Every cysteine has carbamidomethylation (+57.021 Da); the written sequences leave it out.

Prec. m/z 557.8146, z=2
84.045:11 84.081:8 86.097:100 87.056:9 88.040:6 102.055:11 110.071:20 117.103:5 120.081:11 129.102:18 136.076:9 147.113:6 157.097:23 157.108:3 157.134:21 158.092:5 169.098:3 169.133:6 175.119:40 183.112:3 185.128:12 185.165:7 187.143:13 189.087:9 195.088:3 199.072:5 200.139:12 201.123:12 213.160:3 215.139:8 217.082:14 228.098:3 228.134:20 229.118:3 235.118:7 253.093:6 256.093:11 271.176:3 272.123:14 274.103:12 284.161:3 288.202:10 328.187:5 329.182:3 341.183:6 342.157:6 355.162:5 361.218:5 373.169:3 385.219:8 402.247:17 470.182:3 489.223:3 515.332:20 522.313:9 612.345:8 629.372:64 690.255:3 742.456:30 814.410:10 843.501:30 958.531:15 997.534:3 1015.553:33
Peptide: VGDTLNLNLR 0.99
PTMs: none | Formula: C47H83N15O16 | Calculated monoisotopic mass: 1113.6142 Da | Error: +0.4 ppm | Explained intensity: 72% | Cleavages seen: 9 of 9 | Order not shown by the fragments: none
Fragment ions: 86.10 (immonium L/I) | 87.06 (immonium N) | 88.04 (immonium D) | 129.10 (a2) | 157.10 (b2) | 157.11 (y1-H2O) | 158.09 (y1-NH3) | 175.12 (y1) | 187.14 (int(TL-CO)) | 189.09 (int(DT-CO)) | 199.07 (int(DT-H2O)) | 200.14 (int(LN-CO)) | 215.14 (int(TL)) | 217.08 (int(DT)) | 228.13 (int(LN)) | 256.09 (int(GDT-H2O)) | 271.18 (y2-NH3) | 272.12 (b3) | 274.10 (int(GDT)) | 288.20 (y2) | 329.18 (int(TLN)) | 355.16 (b4-H2O) | 373.17 (b4) | 385.22 (y3-NH3) | 402.25 (y3) | 515.33 (y4) | 612.35 (y5-NH3) | 629.37 (y5) | 742.46 (y6) | 843.50 (y7) | 958.53 (y8) | 997.53 (y9-H2O) | 1015.55 (y9)

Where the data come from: Sample: Homo sapiens. The sample: material: skin, hip; extract: cellular fraction (NaCl/CHAPS). The protease used was trypsin. Measurements were performed with LTQ Orbitrap Velos as the instrument.